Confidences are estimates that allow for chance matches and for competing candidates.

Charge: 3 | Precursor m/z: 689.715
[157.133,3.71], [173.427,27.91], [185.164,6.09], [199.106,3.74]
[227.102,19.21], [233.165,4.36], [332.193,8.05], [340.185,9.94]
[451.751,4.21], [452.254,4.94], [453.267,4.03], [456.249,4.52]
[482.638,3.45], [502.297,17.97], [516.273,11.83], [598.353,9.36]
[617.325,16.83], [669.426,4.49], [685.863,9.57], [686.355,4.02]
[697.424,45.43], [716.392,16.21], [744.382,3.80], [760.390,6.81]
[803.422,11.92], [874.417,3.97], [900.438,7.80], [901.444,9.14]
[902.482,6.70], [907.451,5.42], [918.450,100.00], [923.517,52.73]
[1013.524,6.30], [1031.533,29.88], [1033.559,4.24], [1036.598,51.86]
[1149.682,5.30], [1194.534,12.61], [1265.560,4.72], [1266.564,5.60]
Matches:
1. KIEQVVPEIIDSVDGLNAK (almost certain)
Chemical formula: C91H155N23O31; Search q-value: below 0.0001; Organism: Enterocloster hominis; Measured neutral mass: 2066.123 Da; Stretches of unproven order: K1-V5, P7-E8, G15-L16, N17-K19
Labelled peaks:
* 199.106 = int PE-CO
* 227.102 = int PE
* 332.193 = y3
* 340.185 = int PEI
* 453.267 = int PEII
* 502.297 = y5
* 516.273 = y10^2+
* 598.353 = b5
* 617.325 = y6
* 669.426 = a6
* 685.863 = y13^2+
* 697.424 = b6
* 716.392 = y7
* 803.422 = y8
* 900.438 = y9-H2O
* 918.450 = y9
* 923.517 = b8
* 1013.524 = y10-H2O
* 1031.533 = y10
* 1036.598 = b9
* 1149.682 = b10

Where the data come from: Experimental condition: material: cell lysate; treatment: vehicle (DMSO); time: 4 h. Protein digestion was performed with trypsin. Source instrument: Orbitrap Fusion.